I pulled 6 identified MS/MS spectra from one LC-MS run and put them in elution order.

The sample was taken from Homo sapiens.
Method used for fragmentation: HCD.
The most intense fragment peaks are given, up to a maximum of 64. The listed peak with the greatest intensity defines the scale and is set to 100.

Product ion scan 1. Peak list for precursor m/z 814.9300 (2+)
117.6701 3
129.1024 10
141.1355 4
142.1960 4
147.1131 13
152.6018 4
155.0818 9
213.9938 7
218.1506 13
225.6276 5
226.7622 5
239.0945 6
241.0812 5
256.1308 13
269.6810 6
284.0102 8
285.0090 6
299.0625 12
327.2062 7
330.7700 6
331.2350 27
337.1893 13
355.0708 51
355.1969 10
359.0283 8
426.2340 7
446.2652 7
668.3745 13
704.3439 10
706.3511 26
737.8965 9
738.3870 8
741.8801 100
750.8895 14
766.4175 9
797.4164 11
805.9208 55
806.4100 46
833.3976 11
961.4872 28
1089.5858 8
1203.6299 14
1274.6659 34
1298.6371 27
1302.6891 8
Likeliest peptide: PGTVANKKEEEDLAK
Chance of being right: 99%
Explained intensity: 73%
Observed mass: 1627.845 Da
Assignments:
129.1024,y1-H2O
147.1131,y1
155.0818,b2
218.1506,y2
256.1308,b3
327.2062,a4
331.2350,y3
337.1893,b4-H2O
355.1969,b4
426.2340,b5
446.2652,y4
668.3745,b7
704.3439,y6
706.3511,b13^2
737.8965,y13^2
741.8801,b14^2
805.9208,p-H2O^2
806.4100,p-NH3^2
833.3976,y7
961.4872,y8
1089.5858,y9
1203.6299,y10
1274.6659,y11
1298.6371,b12

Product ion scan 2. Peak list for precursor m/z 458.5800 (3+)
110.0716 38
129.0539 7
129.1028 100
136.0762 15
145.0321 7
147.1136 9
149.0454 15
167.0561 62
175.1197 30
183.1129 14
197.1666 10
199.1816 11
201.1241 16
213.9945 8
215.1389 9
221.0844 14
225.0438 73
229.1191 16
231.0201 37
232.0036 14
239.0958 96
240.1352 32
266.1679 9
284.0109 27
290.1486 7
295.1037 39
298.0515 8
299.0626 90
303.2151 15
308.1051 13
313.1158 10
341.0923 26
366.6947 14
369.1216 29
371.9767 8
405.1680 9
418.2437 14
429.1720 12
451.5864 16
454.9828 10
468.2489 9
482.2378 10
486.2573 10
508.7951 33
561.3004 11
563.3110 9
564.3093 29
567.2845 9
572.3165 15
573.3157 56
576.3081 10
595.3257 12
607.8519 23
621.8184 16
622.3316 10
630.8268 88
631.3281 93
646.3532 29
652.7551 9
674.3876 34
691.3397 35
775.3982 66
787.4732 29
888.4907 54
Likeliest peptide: IDEKLEDIDRK
Chance of being right: 90%
Explained intensity: 39%
Observed mass: 1372.718 Da
Assignments:
129.1028,y1-H2O
147.1136,y1
201.1241,a2
229.1191,b2
266.1679,y4^2
303.2151,y2
418.2437,y3
468.2489,b4-H2O
486.2573,b4
508.7951,y8^2
564.3093,y9-H2O^2
573.3157,y9^2
621.8184,y10-H2O^2
630.8268,y10^2
631.3281,y10^2 13C
646.3532,y5
775.3982,y6
888.4907,y7

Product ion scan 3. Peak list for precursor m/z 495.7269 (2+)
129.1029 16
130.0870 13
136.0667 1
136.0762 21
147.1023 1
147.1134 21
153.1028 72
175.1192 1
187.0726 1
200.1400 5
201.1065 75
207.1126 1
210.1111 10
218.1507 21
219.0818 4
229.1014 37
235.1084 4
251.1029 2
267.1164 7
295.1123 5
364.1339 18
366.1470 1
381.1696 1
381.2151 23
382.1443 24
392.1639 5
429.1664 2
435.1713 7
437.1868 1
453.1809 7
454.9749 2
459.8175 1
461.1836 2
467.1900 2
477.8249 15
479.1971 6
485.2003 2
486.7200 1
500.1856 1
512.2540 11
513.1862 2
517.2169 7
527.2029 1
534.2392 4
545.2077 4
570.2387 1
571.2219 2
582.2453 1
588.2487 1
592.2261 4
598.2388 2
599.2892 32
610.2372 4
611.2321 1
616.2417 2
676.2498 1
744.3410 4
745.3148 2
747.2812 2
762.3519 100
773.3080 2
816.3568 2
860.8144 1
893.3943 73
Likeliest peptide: PMYSMYAK
Chance of being right: 99%
Explained intensity: 79%
Observed mass: 989.439 Da
Assignments:
129.1029,y1-H2O
130.0870,y1-NH3
136.0762,Y immonium
147.1134,y1
200.1400,y2-H2O
201.1065,a2
207.1126,internal YA-CO
218.1507,y2
219.0818,internal SM
229.1014,b2
235.1084,internal YA
251.1029,internal YS
267.1164,internal MY-CO
295.1123,internal MY
364.1339,internal MYS-H2O
366.1470,internal MYA
381.2151,y3
382.1443,internal MYS
392.1639,b3
453.1809,internal SMYA
461.1836,b4-H2O
479.1971,b4
486.7200,p-H2O^2
512.2540,y4
513.1862,internal MYSM
545.2077,internal YSMY
582.2453,a5
592.2261,b5-H2O
599.2892,y5
610.2372,b5
744.3410,y6-H2O
762.3519,y6
773.3080,b6
893.3943,y7

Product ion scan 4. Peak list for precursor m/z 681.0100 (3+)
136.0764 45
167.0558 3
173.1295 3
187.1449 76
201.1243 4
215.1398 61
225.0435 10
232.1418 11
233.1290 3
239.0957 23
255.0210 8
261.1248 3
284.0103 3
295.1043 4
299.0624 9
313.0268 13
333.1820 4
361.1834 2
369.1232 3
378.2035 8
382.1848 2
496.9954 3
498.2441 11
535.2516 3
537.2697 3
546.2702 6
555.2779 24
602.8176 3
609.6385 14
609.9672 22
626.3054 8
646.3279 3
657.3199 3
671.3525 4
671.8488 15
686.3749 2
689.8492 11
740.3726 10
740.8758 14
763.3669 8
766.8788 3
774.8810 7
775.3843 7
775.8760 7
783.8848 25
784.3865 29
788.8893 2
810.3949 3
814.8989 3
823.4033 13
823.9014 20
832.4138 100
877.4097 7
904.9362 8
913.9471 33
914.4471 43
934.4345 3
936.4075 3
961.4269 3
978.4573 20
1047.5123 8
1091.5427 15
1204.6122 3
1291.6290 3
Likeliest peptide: TLYPSTSSLLTNHQHEGR
Chance of being right: 99%
Explained intensity: 78%
Observed mass: 2040.008 Da
Assignments:
136.0764,Y immonium
173.1295,internal SL-CO
187.1449,a2
201.1243,internal SL
215.1398,b2
232.1418,y2
233.1290,internal YP-CO
261.1248,internal YP
361.1834,y3
378.2035,b3
382.1848,y6^2
498.2441,y4
537.2697,y9-H2O^2
546.2702,y9^2
555.2779,y15^3
602.8176,y10^2
626.3054,y5
646.3279,y11^2
689.8492,y12^2
740.3726,y13^2
740.8758,y13^2 13C
763.3669,y6
774.8810,y14-H2O^2
775.3843,y14-NH3^2
783.8848,y14^2
784.3865,y14^2 13C
823.4033,y15-H2O^2
823.9014,y15-NH3^2
832.4138,y15^2
877.4097,y7
904.9362,y16-H2O^2
913.9471,y16^2
914.4471,y16^2 13C
961.4269,y8-NH3
978.4573,y8
1091.5427,y9
1204.6122,y10

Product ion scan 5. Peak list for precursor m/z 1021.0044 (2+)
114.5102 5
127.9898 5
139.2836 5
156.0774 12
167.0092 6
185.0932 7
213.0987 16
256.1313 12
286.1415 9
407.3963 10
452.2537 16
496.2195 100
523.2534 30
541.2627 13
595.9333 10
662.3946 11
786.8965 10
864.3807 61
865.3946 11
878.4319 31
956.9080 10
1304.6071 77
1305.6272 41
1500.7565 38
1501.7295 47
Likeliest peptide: SPTPSAPVPLTEPAAQ(deam)PGEGH
Chance of being right: 90%
Explained intensity: 71%
Observed mass: 2039.994 Da
Assignments:
156.0774,y1
185.0932,b2
213.0987,y2
256.1313,internal PSA
286.1415,b3
452.2537,internal PSAPV
496.2195,y5
523.2534,b6-H2O
541.2627,b6
864.3807,y9
878.4319,y18^2
1304.6071,y13
1500.7565,y15

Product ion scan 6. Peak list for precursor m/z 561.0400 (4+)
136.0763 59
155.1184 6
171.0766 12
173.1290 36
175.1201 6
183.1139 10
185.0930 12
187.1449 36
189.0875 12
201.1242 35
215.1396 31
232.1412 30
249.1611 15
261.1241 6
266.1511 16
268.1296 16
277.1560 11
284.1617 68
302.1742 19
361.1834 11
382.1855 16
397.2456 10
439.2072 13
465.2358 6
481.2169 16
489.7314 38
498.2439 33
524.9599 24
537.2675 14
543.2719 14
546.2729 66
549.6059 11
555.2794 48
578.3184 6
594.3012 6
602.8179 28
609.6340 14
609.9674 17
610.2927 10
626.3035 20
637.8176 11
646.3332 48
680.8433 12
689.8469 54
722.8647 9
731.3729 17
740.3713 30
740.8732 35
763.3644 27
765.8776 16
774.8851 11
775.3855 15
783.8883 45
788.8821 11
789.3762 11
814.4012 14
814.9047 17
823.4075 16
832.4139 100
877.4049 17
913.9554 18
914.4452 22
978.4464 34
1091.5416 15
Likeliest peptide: LSTLYPSTSSLLTNHQHEGR
Chance of being right: 99%
Explained intensity: 87%
Observed mass: 2240.131 Da
Assignments:
136.0763,Y immonium
171.0766,internal ST-H2O
173.1290,a2
175.1201,y1
183.1139,b2-H2O
185.0930,internal PS
187.1449,internal TL-CO
189.0875,internal ST
201.1242,b2
215.1396,internal TL
232.1412,y2
249.1611,internal LY-CO
261.1241,internal YP
277.1560,internal LY
284.1617,b3-H2O
302.1742,b3
361.1834,y3
382.1855,y6^2
397.2456,b4-H2O
439.2072,y7^2
465.2358,internal STLY
481.2169,y4-NH3
489.7314,y8^2
498.2439,y4
537.2675,y9-H2O^2
546.2729,y9^2
555.2794,y15^3
578.3184,b5
594.3012,y10-NH3^2
602.8179,y10^2
609.6340,y16^3
609.9674,y16^3 13C
626.3035,y5
637.8176,y11-NH3^2
646.3332,y11^2
680.8433,y12-H2O^2
689.8469,y12^2
731.3729,y13-H2O^2
740.3713,y13^2
740.8732,y13^2 13C
763.3644,y6
774.8851,y14-H2O^2
775.3855,y14-H2O^2 13C
783.8883,y14^2
823.4075,y15-H2O^2
832.4139,y15^2
877.4049,y7
913.9554,y16^2
978.4464,y8
1091.5416,y9